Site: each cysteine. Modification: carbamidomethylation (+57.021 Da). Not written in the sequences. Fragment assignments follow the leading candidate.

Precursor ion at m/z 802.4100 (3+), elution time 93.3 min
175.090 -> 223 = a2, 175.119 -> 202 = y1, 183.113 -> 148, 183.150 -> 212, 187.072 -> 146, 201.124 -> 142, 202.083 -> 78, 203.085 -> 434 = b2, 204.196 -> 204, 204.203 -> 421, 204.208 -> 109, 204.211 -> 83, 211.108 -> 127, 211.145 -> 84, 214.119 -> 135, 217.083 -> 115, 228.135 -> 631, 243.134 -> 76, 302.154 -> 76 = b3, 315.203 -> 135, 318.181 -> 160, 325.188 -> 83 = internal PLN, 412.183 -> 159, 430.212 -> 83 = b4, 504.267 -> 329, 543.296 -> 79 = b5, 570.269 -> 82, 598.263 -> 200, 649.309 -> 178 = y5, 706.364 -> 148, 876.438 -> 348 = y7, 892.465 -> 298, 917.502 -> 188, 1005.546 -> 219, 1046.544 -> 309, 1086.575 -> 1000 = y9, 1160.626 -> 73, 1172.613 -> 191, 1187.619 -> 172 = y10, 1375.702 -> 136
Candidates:
1. AMVQIGELSASMTPLNINQMTR (prob. 0.90)
Mods: none
Error: +7.0 ppm
Cleavages seen: 9 of 21
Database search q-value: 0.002

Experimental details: Digested with trypsin. These spectra were measured on Q Exactive.